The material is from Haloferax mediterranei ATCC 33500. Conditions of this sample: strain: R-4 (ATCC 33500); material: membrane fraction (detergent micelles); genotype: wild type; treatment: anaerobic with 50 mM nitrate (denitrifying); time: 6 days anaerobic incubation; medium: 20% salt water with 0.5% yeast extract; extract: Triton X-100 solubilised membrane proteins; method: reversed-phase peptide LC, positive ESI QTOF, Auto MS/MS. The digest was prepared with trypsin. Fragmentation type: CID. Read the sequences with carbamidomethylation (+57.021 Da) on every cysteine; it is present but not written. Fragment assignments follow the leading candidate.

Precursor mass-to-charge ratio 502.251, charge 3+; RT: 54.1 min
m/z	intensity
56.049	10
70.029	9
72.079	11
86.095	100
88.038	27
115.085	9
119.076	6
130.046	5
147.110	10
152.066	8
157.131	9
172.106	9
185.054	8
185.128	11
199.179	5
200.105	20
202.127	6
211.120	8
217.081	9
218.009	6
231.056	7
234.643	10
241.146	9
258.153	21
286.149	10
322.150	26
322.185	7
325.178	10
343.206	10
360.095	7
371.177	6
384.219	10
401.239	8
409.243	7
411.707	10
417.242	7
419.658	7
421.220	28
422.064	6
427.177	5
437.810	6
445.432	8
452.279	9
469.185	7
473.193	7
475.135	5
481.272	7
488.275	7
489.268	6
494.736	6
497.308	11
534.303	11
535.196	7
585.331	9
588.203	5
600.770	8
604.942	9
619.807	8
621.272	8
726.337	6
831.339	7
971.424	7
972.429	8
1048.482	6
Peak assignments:
86.095 Imm-L/I
421.220 y3
88.038 Imm-D
322.150 y2
258.153 y2-CH4SO
534.303 y4
497.308 b5
72.079 Imm-V
185.128 b2
384.219 b4
585.331 y5-CH4SO
157.131 a2
972.429 b9 13C
971.424 b9
First choice: LAAQIDEDDLVM(ox)R, probability 99%
Matched intensity: 43% | Bond coverage: 6 of 12 | Protein: NADH dehydrogenase (nuoB, I3R385) | Organism: Haloferax mediterranei | Neutral mass: 1503.731 Da